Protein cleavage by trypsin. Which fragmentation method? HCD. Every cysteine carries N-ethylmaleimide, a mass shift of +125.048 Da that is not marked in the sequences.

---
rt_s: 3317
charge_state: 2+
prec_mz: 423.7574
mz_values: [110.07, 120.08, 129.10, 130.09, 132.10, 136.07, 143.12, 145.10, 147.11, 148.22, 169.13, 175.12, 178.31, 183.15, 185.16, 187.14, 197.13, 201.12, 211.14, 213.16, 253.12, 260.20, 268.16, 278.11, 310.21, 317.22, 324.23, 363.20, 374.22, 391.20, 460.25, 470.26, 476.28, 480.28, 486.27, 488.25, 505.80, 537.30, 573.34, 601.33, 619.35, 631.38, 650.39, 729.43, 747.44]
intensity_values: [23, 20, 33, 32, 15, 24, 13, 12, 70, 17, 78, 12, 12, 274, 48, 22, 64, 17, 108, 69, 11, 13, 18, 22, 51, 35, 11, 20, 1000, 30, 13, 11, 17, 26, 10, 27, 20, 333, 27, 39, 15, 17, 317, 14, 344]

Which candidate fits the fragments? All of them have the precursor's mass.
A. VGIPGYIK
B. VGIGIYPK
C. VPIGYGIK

C; VPIGYGIK. The counts of b and y ions that match are 5 for A, 3 for B and 10 for C.

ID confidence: confident, 99%
Interpreted peaks:
| m/z | ion |
|---|---|
| 147.11 | y1 |
| 260.20 | y2 |
| 317.22 | y3 |
| 480.28 | y4 |
| 537.30 | y5 |
| 650.39 | y6 |
| 747.44 | y7 |
| 374.22 | y7++ |
| 197.13 | b2 |
| 310.21 | b3 |
| 129.10 | y1-H2O |
| 130.09 | y1-NH3 |
| 169.13 | a2 |
| 183.15 | internal PI-CO |
| 211.14 | internal PI |
| 268.16 | internal PIG |
| 278.11 | internal GYG |
| 391.20 | internal IGYG |
| 488.25 | internal PIGYG |
| 601.33 | internal PIGYGI |
| 136.07 | Y immonium |